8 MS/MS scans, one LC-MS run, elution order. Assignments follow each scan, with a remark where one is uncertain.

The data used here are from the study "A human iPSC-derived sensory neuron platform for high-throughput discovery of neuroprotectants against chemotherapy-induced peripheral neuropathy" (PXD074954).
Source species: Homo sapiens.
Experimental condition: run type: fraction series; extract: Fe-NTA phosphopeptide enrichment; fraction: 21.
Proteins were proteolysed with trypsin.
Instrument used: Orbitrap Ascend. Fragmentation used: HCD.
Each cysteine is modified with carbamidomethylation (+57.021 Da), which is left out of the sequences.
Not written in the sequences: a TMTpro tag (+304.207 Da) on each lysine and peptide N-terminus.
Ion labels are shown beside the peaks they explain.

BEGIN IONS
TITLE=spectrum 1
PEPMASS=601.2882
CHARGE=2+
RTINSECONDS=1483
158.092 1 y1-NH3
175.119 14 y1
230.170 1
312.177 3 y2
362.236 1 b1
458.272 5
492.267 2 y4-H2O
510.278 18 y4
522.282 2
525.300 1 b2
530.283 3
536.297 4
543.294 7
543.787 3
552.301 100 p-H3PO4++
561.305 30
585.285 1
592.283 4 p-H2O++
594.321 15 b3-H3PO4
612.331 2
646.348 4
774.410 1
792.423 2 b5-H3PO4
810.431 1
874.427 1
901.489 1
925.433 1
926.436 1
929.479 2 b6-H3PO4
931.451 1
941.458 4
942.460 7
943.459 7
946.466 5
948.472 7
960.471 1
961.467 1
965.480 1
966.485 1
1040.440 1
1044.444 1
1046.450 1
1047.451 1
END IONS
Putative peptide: GYS(ph)PTHR
Match probability: 95%
Cleavages seen: 5 of 6

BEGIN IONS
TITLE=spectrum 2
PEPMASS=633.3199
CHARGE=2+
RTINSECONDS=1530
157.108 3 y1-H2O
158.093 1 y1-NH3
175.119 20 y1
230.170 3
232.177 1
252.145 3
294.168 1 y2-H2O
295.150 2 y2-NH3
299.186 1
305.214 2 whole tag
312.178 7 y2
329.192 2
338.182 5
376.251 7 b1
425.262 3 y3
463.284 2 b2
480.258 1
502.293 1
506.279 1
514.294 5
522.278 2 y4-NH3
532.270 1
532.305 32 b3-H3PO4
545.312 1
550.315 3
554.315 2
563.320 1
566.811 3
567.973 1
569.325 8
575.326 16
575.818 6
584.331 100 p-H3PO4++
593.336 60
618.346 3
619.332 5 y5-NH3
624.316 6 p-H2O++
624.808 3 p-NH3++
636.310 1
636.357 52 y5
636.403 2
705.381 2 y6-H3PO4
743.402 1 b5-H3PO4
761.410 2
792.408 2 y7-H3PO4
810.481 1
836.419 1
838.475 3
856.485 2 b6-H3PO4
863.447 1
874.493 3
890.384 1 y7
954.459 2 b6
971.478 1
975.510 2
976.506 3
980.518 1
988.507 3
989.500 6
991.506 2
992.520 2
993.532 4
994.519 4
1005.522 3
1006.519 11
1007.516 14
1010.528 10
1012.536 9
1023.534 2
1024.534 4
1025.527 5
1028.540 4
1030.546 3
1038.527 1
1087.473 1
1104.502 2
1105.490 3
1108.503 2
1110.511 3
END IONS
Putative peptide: ASS(ph)PNLHR
Match probability: 99%
Cleavages seen: 6 of 7 | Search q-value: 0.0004

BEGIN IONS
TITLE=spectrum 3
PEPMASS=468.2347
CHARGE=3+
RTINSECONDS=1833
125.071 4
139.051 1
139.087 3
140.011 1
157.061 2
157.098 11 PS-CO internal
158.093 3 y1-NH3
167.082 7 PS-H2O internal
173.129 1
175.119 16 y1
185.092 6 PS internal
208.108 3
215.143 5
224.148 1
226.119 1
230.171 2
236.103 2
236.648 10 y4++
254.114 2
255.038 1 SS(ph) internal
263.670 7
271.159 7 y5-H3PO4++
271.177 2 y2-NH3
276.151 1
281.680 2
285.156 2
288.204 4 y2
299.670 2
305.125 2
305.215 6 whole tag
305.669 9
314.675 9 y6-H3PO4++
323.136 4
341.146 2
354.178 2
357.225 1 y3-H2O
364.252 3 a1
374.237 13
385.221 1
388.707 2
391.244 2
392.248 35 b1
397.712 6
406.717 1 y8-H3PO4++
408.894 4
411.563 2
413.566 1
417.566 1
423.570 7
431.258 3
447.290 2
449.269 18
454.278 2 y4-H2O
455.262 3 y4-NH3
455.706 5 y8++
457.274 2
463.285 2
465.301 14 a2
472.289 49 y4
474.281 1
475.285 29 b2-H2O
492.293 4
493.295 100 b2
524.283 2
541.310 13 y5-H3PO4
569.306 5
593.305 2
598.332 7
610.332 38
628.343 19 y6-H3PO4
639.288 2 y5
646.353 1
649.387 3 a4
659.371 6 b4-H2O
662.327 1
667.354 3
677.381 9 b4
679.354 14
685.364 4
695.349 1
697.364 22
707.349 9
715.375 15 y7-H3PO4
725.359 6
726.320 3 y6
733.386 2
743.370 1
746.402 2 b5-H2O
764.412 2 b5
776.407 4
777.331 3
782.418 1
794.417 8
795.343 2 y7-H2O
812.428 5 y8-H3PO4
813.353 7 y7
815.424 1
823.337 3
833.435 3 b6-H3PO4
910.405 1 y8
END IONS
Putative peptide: STPSSS(ph)PSLR
Match probability: 99%
Cleavages seen: 8 of 9

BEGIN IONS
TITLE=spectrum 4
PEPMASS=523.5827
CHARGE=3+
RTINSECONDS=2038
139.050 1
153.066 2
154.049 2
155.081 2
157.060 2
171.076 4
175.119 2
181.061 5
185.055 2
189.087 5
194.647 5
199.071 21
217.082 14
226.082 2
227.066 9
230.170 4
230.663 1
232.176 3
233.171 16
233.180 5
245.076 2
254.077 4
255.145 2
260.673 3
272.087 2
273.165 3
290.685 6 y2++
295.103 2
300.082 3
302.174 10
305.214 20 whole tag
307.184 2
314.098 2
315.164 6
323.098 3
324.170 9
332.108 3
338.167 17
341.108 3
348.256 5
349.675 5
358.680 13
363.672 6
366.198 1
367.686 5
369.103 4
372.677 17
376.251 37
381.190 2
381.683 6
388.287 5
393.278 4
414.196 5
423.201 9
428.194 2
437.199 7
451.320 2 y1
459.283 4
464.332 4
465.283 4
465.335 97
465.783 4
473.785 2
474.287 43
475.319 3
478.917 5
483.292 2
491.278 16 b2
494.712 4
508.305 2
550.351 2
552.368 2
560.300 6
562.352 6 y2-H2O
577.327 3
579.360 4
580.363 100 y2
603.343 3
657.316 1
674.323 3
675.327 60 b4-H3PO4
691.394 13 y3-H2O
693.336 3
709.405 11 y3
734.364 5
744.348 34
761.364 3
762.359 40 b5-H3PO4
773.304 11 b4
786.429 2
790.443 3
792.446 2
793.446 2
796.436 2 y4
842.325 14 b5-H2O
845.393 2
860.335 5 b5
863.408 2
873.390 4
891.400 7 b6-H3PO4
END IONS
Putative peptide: GEDS(ph)SEEK
Match probability: 95%
Cleavages seen: 5 of 7 | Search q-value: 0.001

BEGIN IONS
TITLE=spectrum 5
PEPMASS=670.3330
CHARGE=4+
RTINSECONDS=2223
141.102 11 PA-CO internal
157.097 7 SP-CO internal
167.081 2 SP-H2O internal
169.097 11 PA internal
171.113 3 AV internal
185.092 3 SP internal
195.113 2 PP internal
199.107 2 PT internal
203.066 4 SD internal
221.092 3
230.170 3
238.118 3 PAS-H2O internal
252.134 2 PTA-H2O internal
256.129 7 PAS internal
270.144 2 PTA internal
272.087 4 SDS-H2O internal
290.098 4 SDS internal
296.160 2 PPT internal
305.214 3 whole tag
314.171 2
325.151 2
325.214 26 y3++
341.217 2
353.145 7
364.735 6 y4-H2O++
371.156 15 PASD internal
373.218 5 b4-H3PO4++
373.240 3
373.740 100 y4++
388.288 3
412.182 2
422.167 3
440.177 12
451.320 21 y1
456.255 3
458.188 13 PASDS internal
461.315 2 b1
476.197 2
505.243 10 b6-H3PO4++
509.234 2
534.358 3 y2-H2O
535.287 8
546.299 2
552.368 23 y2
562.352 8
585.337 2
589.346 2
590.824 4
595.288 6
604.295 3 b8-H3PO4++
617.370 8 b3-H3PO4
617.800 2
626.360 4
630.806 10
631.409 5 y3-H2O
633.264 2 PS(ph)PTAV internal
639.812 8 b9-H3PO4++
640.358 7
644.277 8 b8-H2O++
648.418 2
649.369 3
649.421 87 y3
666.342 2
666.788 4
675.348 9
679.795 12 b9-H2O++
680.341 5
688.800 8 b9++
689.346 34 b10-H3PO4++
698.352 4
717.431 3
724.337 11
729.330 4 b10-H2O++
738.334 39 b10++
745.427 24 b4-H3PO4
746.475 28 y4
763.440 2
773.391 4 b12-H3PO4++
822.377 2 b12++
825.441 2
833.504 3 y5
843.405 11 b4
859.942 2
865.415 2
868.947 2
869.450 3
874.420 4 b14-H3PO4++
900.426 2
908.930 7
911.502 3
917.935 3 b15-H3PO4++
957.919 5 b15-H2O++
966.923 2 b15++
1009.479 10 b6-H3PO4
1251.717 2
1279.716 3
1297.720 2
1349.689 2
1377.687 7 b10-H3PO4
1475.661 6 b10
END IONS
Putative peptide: RS(ph)SQPS(ph)PTAVPASDSPPTK
Match probability: 50%
Not ruled out: RSS(ph)QPS(ph)PTAVPASDSPPTK 50%
Same sequence; the site is what is uncertain.

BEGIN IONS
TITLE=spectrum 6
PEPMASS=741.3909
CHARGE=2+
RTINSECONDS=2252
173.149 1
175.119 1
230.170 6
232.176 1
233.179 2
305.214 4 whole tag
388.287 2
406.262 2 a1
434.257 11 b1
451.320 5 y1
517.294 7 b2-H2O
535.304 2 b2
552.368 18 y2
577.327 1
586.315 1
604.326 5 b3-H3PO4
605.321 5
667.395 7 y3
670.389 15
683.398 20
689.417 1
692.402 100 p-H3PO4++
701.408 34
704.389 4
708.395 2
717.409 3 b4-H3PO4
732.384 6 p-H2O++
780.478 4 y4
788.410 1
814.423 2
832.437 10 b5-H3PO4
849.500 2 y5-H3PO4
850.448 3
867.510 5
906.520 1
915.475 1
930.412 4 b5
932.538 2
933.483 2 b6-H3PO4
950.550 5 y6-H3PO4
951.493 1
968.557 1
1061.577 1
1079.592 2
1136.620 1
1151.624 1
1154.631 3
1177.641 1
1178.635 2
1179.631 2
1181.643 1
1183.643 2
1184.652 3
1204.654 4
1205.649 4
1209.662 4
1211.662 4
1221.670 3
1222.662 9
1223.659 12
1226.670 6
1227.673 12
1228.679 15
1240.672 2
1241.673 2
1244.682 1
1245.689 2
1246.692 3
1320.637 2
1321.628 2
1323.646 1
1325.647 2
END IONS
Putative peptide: ETS(ph)LDTK
Match probability: 75%
Not ruled out: ET(ph)SLDTK 25%
Same sequence; the site is what is uncertain.

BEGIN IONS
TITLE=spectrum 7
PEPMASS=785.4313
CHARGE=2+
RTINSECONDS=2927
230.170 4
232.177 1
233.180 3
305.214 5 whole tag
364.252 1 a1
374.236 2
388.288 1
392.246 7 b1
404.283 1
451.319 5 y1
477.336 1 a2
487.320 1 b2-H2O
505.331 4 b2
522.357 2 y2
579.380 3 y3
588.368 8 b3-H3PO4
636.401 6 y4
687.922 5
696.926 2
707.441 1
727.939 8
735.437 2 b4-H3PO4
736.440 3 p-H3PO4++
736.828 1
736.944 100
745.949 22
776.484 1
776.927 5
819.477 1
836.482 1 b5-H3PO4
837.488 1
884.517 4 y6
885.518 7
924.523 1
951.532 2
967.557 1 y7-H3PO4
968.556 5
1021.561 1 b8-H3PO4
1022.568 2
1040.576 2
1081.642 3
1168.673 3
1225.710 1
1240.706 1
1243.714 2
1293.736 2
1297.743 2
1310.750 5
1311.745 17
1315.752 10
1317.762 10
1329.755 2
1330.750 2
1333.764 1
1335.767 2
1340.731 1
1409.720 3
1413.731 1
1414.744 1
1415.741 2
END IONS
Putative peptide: SLT(ph)FTGGAK
Match probability: 98%
Cleavages seen: 7 of 8 | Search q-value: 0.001

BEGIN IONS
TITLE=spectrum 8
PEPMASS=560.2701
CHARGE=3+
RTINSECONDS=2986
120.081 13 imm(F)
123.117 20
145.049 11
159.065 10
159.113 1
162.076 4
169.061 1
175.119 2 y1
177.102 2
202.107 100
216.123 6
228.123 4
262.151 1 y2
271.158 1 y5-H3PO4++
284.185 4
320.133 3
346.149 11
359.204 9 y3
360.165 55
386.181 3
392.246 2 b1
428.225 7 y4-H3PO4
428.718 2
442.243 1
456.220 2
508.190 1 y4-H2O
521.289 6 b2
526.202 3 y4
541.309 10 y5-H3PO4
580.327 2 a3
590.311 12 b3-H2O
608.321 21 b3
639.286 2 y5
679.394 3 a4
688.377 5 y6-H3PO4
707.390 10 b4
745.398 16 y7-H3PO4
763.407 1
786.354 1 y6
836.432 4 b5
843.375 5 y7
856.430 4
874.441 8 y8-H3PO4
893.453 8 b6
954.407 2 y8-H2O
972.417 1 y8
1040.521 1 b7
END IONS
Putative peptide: SESVEGFLS(ph)PSR
Match probability: 99%
Cleavages seen: 11 of 11 | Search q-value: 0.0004